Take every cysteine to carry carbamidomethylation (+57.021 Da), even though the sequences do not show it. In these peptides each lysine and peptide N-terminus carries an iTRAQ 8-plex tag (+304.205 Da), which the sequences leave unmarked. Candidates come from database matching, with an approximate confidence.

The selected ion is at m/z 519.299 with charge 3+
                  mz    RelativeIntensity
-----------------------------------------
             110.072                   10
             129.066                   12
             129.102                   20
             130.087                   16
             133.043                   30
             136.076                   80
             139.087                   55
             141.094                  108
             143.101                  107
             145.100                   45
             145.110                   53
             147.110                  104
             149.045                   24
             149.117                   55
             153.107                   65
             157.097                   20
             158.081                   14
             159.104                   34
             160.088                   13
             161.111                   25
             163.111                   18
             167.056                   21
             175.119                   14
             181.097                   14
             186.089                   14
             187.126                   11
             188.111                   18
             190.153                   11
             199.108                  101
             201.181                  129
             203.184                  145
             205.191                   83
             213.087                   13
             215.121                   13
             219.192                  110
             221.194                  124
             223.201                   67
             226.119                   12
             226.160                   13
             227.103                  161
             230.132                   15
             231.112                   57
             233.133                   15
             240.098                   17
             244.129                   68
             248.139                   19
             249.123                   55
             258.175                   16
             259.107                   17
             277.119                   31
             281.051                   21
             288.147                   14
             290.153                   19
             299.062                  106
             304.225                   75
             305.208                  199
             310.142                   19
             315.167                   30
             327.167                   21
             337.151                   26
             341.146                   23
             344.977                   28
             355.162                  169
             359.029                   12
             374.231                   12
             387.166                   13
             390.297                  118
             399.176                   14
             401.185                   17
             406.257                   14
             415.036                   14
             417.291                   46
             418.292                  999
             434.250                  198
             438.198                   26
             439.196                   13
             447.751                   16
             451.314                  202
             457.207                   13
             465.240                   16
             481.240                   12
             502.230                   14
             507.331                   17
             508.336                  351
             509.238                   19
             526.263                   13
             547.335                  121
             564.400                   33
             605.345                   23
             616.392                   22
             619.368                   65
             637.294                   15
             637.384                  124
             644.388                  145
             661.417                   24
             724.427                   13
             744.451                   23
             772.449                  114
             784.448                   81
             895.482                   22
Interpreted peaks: 226.160 = y_1^2+, 355.162 = PEQ internal, 390.297 = a_1, 418.292 = b_1, 447.751 = y_5-H2O^2+, 451.314 = y_1, 502.230 = PEQF internal, 508.336 = y_2, 616.392 = a_3, 619.368 = y_3-H2O, 637.384 = y_3, 644.388 = b_3, 744.451 = a_4, 772.449 = b_4, 784.448 = y_4, 895.482 = y_5-NH3
First choice: LPEQFEGK [99%]
Monoisotopic mass: 1554.8867 Da
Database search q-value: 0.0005
Order taken from the database: P2-E3

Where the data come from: Sample from Sus scrofa domesticus. Protein digestion was performed with trypsin. Measured on Orbitrap Fusion (HCD).